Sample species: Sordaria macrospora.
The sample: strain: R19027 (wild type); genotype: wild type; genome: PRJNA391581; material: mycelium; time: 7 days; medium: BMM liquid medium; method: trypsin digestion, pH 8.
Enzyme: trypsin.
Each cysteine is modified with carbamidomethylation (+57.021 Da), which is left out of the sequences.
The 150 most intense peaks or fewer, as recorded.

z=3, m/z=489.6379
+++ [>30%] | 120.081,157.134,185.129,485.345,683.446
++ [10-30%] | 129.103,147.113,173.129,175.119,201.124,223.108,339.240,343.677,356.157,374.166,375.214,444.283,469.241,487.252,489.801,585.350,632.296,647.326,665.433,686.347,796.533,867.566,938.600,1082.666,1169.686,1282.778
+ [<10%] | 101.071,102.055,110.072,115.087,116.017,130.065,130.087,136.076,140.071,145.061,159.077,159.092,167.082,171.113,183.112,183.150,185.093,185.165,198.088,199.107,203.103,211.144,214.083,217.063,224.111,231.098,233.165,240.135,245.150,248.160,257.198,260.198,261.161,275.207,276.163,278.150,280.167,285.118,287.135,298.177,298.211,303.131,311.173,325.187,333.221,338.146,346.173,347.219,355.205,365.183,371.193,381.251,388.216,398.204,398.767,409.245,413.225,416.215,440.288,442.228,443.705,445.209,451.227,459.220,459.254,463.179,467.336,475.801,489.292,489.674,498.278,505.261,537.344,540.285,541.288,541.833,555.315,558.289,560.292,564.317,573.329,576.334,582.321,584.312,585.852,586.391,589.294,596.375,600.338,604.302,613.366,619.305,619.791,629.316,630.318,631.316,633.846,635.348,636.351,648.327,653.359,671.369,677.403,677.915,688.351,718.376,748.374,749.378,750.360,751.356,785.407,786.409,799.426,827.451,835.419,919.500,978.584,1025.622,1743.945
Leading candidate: LAISGSAALPTPIKK
Estimated confidence: very strong, 99%
Lower-ranked matches: nothing close
Formula: C67H119N17O19
Calculated monoisotopic mass: 1465.8868 Da
Mass error: +3.4 ppm
Share of listed intensity explained: 47%
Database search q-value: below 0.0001
Protein's organism: Sordaria macrospora
Order not shown by the fragments: P12-I13
Peak assignments:
mz,ion
683.446,y6
157.134,a2
485.345,y4
185.129,b2
796.533,y7
867.566,y8
129.103,y1-H2O
1169.686,y12
201.124,internal IS
665.433,y6-H2O
585.350,y12(2+)
173.129,internal IS-CO
938.600,y9
1282.778,y13
339.240,internal PIK
147.113,y1
1082.666,y11
275.207,y2
677.403,y14(2+)
671.369,b8
171.113,internal PT-CO
199.107,internal PT
600.338,b7
130.087,y1-NH3
211.144,internal LP
537.344,internal PTPIK
303.131,internal SGSA
409.245,internal LPTP
586.391,y5
183.150,internal LP-CO
287.135,internal GSAA
1025.622,y10
653.359,b8-H2O
257.198,y2-H2O
183.112,internal IS-H2O
145.061,internal SG
576.334,y12-H2O(2+)
159.077,internal SA
541.833,y11(2+)
585.852,y12(2+) iso1
582.321,b7-H2O
467.336,y4-H2O
298.211,b3
333.221,y6-H2O(2+)
440.288,internal TPIK
398.767,y7(2+)
Probably co-isolated: RAFPCFDEPSLK (3+), giving y2 260.198, b3 375.214, y4 444.283, y5 573.329, b5 632.296, y6 688.351, y7 835.419